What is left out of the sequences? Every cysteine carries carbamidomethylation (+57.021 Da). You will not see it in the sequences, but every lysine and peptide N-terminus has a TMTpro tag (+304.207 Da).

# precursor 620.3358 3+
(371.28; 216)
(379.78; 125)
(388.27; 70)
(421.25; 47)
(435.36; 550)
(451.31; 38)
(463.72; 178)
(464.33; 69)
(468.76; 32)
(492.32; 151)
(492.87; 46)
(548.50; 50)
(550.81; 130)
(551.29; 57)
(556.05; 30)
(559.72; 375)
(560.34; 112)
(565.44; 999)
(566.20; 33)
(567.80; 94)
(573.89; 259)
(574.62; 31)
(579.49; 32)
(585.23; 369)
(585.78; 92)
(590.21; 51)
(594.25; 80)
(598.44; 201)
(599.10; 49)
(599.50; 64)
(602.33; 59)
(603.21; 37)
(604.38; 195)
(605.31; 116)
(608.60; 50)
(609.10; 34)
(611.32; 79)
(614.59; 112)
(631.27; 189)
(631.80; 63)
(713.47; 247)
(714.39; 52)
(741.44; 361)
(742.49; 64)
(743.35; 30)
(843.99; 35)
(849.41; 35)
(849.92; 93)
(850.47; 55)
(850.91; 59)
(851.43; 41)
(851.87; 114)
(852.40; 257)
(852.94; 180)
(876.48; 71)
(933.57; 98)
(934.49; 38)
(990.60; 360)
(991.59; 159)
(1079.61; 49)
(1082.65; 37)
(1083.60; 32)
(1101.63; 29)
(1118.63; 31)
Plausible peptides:
#1 VAEHQGGYDKF, probability 99%
PTMs: only the fixed ones | Calculated mass: 1857.9870 Da | Bonds covered: 7 of 10 | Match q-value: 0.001 | Protein match: Beta-galactosidase (KY5_7374, A0A291QLF4) | Taxon: Streptomyces formicae | Order taken from the database: V1-E3, K10-F11
Fragment ions: 371.28 [b4²⁺], 435.36 [b5²⁺], 463.72 [b6²⁺], 492.32 [b7²⁺], 550.81 [y7-H2O²⁺], 559.72 [y7²⁺], 573.89 [b8²⁺], 598.44 [y2], 604.38 [b3], 614.59 [p-H2O³⁺], 631.27 [b9²⁺], 713.47 [y3], 714.39 [y3 13C], 741.44 [b4], 742.49 [b4 13C], 876.48 [y4], 933.57 [y5], 934.49 [y5 13C], 990.60 [y6], 991.59 [y6 13C], 1101.63 [y7-NH3], 1118.63 [y7]

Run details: The biological material was derived from Streptomyces formicae. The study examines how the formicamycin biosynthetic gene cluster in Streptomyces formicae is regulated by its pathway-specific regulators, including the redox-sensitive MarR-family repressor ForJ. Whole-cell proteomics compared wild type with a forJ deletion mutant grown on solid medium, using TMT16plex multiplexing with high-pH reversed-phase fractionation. Sample conditions: material: whole-cell biomass; medium: SFM agar; time: 5 days growth. Digested with trypsin. Fragmentation: CID; instrument: Orbitrap Eclipse. The fragment scans are low resolution (about ±0.5 m/z).